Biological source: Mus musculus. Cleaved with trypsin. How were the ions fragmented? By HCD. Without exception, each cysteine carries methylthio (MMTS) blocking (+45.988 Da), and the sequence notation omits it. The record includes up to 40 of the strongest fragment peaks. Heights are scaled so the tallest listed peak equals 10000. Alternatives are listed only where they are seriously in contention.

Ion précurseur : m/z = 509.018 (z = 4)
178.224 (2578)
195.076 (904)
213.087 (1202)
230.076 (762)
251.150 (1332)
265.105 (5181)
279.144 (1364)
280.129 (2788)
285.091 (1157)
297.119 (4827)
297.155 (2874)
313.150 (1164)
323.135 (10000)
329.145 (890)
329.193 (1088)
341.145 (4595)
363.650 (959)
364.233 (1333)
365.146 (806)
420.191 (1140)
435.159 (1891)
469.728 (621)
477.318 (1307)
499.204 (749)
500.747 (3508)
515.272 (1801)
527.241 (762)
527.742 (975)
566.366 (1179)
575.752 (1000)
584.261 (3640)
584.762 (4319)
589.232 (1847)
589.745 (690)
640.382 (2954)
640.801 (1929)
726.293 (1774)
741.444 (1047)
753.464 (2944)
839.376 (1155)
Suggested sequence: LHLIYLINDVLHHCQR (confidence 99%)
Modifications: only the fixed ones
Backbone bonds with an ion: 11 of 15
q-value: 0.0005
Source protein: Calcium homeostasis endoplasmic reticulum protein (Cherp, Q8CGZ0)
Measured neutral mass: 2032.043 Da
Order taken from the database: L1-H2, H13-R16
Labelled peaks: 589.232: y4; 726.293: y5; 363.650: y5(2+); 839.376: y6; 420.191: y6(2+); 469.728: y7(2+); 527.241: y8(2+); 584.261: y9(2+); 640.801: y10(2+); 251.150: b2; 364.233: b3; 477.318: b4; 640.382: b5; 753.464: b6; 575.752: y9-NH3(2+); 329.145: NDV internal; 527.742: y8(2+) iso1; 584.762: y9(2+) iso1